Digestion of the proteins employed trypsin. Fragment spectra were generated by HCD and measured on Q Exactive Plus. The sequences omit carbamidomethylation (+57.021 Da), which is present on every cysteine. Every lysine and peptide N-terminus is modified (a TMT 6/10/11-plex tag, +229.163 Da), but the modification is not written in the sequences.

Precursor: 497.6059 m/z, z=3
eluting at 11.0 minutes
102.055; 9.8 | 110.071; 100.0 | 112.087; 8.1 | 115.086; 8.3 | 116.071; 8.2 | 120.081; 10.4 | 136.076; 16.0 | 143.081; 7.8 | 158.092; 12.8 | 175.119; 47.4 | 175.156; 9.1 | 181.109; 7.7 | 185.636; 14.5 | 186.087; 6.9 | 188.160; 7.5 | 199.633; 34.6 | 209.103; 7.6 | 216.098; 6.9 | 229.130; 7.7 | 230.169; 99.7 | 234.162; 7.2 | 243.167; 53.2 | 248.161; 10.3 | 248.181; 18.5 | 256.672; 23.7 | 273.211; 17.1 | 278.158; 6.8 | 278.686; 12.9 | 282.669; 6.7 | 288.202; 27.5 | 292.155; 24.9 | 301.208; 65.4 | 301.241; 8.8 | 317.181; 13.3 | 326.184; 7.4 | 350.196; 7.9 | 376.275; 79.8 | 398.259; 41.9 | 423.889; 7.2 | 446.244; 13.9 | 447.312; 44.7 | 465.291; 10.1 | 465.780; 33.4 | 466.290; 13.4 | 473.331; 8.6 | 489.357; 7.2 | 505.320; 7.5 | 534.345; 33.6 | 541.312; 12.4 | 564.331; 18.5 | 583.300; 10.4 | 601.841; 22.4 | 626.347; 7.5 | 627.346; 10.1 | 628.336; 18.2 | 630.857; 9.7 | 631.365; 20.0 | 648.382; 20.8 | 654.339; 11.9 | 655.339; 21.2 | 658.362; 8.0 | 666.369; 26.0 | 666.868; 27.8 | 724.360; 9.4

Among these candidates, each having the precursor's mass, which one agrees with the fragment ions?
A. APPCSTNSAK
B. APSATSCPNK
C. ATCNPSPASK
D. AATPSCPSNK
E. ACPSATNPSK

APPCSTNSAK, labeled A.

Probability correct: 99%
Explained peaks: 230.169 whole tag | 273.211 a1 | 301.208 b1 | 376.275 y1 | 398.259 b2 | 447.312 y2 | 534.345 y3 | 627.346 a4 | 631.365 y4-NH3 | 648.382 y4 | 655.339 b4 | 724.360 b5-H2O